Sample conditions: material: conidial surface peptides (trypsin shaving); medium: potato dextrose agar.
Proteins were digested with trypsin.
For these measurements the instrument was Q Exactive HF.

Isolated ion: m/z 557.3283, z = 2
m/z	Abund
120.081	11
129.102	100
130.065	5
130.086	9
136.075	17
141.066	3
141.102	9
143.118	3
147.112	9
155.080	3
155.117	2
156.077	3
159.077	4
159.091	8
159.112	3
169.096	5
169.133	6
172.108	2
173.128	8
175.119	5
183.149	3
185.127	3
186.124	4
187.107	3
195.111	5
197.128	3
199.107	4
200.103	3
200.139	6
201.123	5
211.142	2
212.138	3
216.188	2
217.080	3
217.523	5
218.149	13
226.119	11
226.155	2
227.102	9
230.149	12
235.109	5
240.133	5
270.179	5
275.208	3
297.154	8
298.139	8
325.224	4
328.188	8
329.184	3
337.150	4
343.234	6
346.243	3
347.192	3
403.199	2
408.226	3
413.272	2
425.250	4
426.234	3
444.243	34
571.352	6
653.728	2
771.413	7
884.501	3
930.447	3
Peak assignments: 129.102 = y1-H2O | 444.243 = y4 | 218.149 = y2 | 230.149 = b2 | 147.112 = y1 | 130.086 = y1-NH3 | 298.139 = int PEA | 328.188 = int IVD | 771.413 = y7 | 200.139 = y2-H2O | 343.234 = b3 | 201.123 = y2-NH3 | 325.224 = b3-H2O | 426.234 = y4-H2O | 329.184 = y3-H2O | 884.501 = y8 | 347.192 = y3 | 212.138 = b2-H2O
Putative IDs:
- TKIVDIPEAK: 0.99
Modifications: none
Precursor error: -1.9 ppm
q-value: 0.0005
Specificity: one end was not made by the enzyme
Order taken from the database: T1-K2, V4-I6